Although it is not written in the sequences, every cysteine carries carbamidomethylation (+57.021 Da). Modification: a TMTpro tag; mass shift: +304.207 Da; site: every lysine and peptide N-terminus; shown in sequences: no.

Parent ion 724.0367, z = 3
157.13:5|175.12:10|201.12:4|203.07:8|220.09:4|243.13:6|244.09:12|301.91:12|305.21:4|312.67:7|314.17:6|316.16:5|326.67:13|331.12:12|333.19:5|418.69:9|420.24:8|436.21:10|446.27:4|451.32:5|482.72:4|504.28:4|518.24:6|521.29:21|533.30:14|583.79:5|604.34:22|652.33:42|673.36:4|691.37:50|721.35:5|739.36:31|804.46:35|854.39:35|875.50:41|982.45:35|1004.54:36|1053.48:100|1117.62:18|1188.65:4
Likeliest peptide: DTMSDQALEALSASLGTR
Reliability: 99%
PTMs: only the fixed ones
Precursor mass error: -1.2 ppm
Share of listed intensity explained: 87%
Bonds covered: 16 of 17
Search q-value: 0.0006
Measured neutral mass: 2169.088 Da
Order taken from the database: G16-T17
Assignments:
157.13:5 = unknown|175.12:10 = y1|201.12:4 = LS internal|203.07:8 = SD internal|220.09:4 = unknown|243.13:6 = LE internal|244.09:12 = DQ internal|301.91:12 = unknown|305.21:4 = cleaved tag|312.67:7 = unknown|314.17:6 = ALE internal|316.16:5 = y3-17|326.67:13 = unknown|331.12:12 = SDQ internal|333.19:5 = y3|418.69:9 = unknown|420.24:8 = b1|436.21:10 = unknown|446.27:4 = y4|451.32:5 = unknown|482.72:4 = unknown|504.28:4 = unknown|518.24:6 = unknown|521.29:21 = b2|533.30:14 = y5|583.79:5 = unknown|604.34:22 = y6|652.33:42 = b3|673.36:4 = y7-18|691.37:50 = y7|721.35:5 = b4-18|739.36:31 = b4|804.46:35 = y8|854.39:35 = b5|875.50:41 = y9|982.45:35 = b6|1004.54:36 = y10|1053.48:100 = b7|1117.62:18 = y11|1188.65:4 = y12

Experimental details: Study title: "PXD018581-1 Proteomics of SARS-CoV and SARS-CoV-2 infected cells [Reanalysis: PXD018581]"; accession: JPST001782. Peptides were generated by digestion with trypsin. MS used: Q Exactive HF-X.